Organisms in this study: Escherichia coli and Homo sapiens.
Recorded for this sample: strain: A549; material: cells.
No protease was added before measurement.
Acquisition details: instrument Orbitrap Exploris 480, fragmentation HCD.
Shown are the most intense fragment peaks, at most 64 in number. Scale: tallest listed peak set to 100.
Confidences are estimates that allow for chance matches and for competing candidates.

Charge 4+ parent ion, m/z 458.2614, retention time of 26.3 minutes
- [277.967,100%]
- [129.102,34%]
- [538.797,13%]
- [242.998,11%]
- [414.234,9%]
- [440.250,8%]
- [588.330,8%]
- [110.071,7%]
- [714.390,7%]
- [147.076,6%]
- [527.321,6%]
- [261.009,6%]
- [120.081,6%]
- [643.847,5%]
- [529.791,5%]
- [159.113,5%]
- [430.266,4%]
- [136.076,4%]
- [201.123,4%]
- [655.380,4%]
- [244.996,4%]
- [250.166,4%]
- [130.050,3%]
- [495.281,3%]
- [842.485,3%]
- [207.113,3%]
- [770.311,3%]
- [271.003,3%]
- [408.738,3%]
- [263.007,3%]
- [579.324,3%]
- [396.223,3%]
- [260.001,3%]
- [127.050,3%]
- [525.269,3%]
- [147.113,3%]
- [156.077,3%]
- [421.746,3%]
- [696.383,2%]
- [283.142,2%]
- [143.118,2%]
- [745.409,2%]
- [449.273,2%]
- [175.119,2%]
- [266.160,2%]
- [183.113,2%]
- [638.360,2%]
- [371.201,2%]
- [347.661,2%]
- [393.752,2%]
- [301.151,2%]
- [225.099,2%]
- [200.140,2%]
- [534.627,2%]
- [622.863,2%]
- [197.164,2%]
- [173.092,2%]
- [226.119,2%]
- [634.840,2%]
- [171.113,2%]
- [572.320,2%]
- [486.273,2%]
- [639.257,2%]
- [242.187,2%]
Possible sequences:
  GDKILQVSFKTNKSHK, high, 99%
Modified residues: none
Precursor mass error: +0.3 ppm
Protein match: ELAV-like protein 1 (ELAVL1, Q15717)
Taxon: Homo sapiens
Neutral mass: 1829.016 Da
Residues the ladder does not order: G1-K3, T11-K13, S14-H15
Peak labels: imm H 110.071, imm F 120.081, y1-H2O 129.102, y1 147.113, y2-H2O 266.160, b3-H2O 283.142, b3 301.151, y3 371.201, b4-H2O 396.223, b4 414.234, y7(2+) 421.746, y8(2+) 495.281, b5 527.321, y9-H2O(2+) 529.791, y9(2+) 538.797, y10-H2O(2+) 579.324, y10(2+) 588.330, y11-NH3(2+) 643.847, b6 655.380, y6-H2O 696.383, y6 714.390, y7 842.485